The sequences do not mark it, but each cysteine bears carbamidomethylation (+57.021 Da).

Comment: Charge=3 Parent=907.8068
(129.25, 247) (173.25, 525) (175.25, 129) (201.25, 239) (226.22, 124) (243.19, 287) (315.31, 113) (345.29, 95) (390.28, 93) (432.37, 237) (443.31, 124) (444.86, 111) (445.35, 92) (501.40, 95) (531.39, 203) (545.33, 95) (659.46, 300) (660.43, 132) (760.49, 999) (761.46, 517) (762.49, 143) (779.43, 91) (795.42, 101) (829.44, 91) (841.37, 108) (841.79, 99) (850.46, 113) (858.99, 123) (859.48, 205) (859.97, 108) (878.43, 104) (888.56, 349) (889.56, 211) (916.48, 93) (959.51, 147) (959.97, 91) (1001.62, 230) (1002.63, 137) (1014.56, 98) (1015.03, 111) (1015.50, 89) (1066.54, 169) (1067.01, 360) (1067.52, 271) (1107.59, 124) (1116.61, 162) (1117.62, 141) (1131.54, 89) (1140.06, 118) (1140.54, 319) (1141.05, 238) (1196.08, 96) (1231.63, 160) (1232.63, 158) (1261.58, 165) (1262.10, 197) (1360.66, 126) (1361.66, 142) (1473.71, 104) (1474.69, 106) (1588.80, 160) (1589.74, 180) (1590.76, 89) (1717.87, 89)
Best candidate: TVNQFSQSIKDLEDDLKTQVSAVR (99%)
Elemental formula: C116H193N33O42 | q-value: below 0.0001 | From protein: Rho termination factor-like (Tery_0149, Q11A30) | Protein positions: 25-48 | Organism: Trichodesmium erythraeum | Measured neutral mass: 2720.399 Da
Marked peaks:
ion	m/z
y1	175.25
y3	345.29
y4	432.37
y5	531.39
y6	659.46
y7	760.49
y8	888.56
y8(2+)	444.86
y9	1001.62
y9(2+)	501.40
y12	1360.66
y15(2+)	858.99
y17(2+)	959.51
y19(2+)	1067.01
y20(2+)	1140.54
y22(2+)	1261.58
y22(3+)	841.37
b2	201.25
b3	315.31
b4	443.31
b12	1361.66
a2 or y3(2+)	173.25
y10 or b10-17	1116.61
y11 or b11-17	1231.63
y13 or b13-17	1473.71
y14 or b14-17	1588.80
y6 13C	660.43
y7 13C	761.46
y8 13C	889.56
y9 13C	1002.63

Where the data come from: The sample is from Trichodesmium erythraeum IMS101. Experimental condition: strain: IMS101. Digestion: trypsin. Instrument of acquisition: Orbitrap Fusion. Low-resolution MS/MS; allow 0.5 m/z on fragment masses.